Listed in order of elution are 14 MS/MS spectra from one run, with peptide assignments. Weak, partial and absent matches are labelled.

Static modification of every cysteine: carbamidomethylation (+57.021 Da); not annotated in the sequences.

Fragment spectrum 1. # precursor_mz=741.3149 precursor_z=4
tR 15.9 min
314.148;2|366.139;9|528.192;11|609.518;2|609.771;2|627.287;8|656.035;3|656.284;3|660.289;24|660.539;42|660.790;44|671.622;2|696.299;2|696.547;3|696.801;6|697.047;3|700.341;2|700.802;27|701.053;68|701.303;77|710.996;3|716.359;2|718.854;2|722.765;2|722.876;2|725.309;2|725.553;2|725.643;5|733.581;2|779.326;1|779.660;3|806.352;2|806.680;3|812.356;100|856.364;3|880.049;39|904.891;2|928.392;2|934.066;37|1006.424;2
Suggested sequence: none found

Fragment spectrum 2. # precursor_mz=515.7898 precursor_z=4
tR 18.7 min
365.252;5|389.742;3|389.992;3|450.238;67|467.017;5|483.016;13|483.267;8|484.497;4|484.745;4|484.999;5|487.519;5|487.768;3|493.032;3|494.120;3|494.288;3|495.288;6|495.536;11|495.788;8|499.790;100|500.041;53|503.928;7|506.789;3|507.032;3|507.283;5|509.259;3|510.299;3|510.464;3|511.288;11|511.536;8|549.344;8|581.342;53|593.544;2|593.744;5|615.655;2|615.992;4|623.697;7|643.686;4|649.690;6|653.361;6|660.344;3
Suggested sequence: [+42.0106]-AERKTRDM[+15.9949]REIRISKL (weak)
Assignments: {"y6++": 365.252, "y9++": 581.342, "b7++": 450.238, "b15+++": 643.686, "y9-CH4SO++": 549.344, "precursor-CH4SO++++": 499.790, "precursor-H2O++++": 511.288, "precursor-NH3++++": 511.536, "precursor-CH4SO++++ isotope": 500.041}

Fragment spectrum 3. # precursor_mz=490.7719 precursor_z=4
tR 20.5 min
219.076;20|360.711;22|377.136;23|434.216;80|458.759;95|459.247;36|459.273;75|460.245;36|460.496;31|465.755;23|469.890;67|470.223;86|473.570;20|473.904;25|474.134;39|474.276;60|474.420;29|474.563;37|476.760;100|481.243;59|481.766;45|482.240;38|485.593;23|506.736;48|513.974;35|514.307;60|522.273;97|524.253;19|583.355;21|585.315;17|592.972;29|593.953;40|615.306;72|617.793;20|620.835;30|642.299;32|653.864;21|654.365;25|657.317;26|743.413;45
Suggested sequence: RLLAEHAHDASEKRTLL (strong)
Mass error: -3.3 ppm
Matched intensity: 17%
Assignments: {"y8++": 459.273, "y10++": 585.315, "y11++": 620.835, "b5": 583.355, "b6++": 360.711, "b9++": 522.273, "b12-NH3++": 657.317}

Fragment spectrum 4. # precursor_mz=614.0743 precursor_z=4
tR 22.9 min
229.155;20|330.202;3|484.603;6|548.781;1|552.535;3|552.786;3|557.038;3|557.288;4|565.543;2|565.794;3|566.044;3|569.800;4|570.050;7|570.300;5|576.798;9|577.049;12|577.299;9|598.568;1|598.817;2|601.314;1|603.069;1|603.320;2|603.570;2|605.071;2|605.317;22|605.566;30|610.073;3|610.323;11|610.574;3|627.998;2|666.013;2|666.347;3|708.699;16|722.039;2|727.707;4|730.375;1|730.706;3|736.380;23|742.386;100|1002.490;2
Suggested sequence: GNRGQKARSGPSVRPGFEGGQTPL (strong)
Mass error: -0.1 ppm
Matched intensity: 47%
Assignments: {"y2": 229.155, "y3": 330.202, "y10": 1002.490, "b12++": 598.817, "b14+++": 484.603, "b18+++": 627.998, "b20+++": 666.013, "b21+++": 708.699, "b22+++": 742.386, "b20+++ isotope": 666.347}

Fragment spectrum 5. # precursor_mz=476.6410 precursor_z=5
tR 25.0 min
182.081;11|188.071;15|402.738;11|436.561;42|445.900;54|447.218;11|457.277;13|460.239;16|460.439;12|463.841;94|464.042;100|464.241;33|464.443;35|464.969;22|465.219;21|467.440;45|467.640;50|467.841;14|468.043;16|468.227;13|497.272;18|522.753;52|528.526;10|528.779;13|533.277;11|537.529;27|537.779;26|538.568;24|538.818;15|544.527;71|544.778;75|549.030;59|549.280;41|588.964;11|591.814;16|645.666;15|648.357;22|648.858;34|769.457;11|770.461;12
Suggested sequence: RCGAAVGTRDSDRERVKM[+15.9949]LW (weak)
Assignments: {"y3": 465.219, "y10+++": 445.900, "y14+++": 588.964, "y16+++": 645.666, "b10++": 522.753, "b13+++": 468.227, "precursor-CH4SO^5": 463.841, "precursor-CH4SO^5 isotope": 464.042, "precursor-CH4SO^5 2nd isotope": 464.241, "precursor-CH4SO^5 3rd isotope": 464.443}

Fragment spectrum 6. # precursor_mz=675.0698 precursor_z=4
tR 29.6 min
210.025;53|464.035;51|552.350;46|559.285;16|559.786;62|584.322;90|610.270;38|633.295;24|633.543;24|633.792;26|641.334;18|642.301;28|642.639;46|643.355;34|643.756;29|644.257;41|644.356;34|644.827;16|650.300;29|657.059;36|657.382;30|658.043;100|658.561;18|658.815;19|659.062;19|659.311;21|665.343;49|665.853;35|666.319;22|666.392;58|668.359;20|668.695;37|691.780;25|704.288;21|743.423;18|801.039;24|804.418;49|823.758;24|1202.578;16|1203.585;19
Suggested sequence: unknown

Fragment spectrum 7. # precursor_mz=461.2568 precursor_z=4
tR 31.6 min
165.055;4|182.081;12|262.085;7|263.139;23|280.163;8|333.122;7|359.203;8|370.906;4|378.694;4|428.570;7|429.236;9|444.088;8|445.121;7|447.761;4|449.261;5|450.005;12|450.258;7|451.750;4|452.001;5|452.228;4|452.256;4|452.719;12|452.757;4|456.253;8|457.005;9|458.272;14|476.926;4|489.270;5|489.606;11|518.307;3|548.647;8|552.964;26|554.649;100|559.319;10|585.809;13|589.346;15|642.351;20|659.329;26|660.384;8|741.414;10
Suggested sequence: no reliable match

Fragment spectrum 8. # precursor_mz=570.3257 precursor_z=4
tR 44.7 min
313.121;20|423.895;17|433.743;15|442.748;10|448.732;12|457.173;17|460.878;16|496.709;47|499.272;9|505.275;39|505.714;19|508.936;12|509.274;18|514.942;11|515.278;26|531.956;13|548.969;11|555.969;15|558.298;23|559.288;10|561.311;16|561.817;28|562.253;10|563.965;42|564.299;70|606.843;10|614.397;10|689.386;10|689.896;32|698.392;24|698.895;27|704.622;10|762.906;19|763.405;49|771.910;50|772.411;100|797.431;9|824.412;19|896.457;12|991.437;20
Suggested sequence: no peptide assigned

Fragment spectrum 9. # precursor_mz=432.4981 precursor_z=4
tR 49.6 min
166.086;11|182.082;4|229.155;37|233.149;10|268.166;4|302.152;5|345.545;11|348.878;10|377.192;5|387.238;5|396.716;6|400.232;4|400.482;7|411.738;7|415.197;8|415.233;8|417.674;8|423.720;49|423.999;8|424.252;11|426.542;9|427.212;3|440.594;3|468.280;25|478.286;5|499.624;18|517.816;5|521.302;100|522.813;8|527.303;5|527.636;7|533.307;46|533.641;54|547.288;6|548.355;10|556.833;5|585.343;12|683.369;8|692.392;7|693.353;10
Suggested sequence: RQQRPGVLVERLEF (strong)
Mass error: -0.3 ppm
Matched intensity: 34%
Assignments: {"y1": 166.086, "y5": 693.353, "y6++": 396.716, "b7++": 411.738, "b8++": 468.280, "b9++": 517.816, "b9+++": 345.545, "b11+++": 440.594, "b12+++": 478.286, "b13+++": 521.302, "y4-NH3": 547.288}

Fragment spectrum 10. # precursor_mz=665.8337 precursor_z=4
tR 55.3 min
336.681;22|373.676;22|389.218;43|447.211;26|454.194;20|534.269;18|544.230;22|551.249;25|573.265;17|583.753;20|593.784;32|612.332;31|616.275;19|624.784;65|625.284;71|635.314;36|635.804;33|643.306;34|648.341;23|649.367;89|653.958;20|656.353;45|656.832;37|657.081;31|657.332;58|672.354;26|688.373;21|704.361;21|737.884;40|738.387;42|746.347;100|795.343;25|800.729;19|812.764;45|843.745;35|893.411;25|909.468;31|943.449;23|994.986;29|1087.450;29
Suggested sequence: ERERAEGISAVLYPNDSTPEGKEL (weak)
Assignments: {"y6": 672.354, "y6++": 336.681, "y11++": 593.784, "b12++": 656.353, "b13++": 737.884, "b18++": 994.986, "b22+++": 800.729, "b23+++": 843.745, "b13++ isotope": 738.387}

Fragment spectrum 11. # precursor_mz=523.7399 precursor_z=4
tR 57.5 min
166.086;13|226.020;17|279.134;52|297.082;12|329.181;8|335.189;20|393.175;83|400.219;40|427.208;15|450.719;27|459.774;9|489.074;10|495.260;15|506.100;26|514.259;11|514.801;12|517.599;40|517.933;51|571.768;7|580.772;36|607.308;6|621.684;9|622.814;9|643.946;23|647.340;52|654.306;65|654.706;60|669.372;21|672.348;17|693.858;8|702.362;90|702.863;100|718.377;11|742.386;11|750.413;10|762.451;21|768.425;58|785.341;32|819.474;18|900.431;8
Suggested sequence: DAGMKRADVDTFPCCVHL (weak)
Assignments: {"y6": 785.341, "y6++": 393.175, "b11++": 580.772, "b12++": 654.306, "b11-H2O++": 571.768}

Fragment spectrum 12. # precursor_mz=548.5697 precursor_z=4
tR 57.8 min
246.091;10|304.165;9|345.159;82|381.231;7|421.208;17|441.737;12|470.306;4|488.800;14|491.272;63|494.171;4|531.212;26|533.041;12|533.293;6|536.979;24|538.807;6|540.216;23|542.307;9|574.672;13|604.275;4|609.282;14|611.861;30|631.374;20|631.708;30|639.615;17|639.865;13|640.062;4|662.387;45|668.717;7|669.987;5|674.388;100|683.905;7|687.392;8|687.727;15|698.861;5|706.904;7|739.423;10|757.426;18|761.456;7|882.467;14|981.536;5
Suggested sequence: AVEGIARQPEAEGKIRGALLL (weak)
Assignments: {"y13++": 683.905, "y16+++": 574.672, "y18+++": 631.374, "y19+++": 674.388, "b20+++": 687.392, "y14-NH3++": 739.423, "y18+++ isotope": 631.708, "b20+++ isotope": 687.727}

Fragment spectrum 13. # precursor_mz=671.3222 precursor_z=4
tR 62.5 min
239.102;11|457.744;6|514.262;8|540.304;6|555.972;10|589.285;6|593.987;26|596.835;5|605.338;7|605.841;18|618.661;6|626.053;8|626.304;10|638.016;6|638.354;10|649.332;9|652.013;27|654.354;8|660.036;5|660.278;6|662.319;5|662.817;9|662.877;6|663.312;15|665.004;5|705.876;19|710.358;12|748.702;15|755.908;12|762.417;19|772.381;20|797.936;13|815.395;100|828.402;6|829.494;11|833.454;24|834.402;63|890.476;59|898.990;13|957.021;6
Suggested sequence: DLKGDGSKIQIMADARNSDLDAEGY (moderate)
Assignments: {"y2": 239.102, "b20+++": 710.358, "b21+++": 748.702, "b23+++": 815.395, "b24+++": 834.402}

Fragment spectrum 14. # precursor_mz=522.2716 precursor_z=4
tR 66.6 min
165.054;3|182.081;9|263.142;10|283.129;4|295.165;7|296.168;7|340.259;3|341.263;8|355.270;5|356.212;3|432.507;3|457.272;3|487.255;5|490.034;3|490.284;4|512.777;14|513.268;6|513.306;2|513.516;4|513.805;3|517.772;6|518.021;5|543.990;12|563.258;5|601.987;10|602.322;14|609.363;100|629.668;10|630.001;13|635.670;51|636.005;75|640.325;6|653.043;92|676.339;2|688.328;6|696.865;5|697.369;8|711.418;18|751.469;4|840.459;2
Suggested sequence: none found

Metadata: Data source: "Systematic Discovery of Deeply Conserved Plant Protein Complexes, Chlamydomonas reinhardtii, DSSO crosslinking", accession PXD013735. The origin of the sample is Chlamydomonas reinhardtii. Co-fractionation and crosslinking mass spectrometry to discover conserved protein complexes in Chlamydomonas reinhardtii. A native cell extract was separated by size exclusion chromatography. Each fraction was crosslinked with DSSO and digested with trypsin or chymotrypsin, and each digest was run twice. Sample details: run type: fraction series; strain: UTEX 90; material: whole-cell native extract; treatment: DSSO crosslinking (0.5 mM, 1 hour); extract: size exclusion chromatography fraction of native extract; fraction: SEC fraction 15. Protease for the digest: chymotrypsin. Acquisition details: instrument Orbitrap Fusion Lumos, fragmentation CID.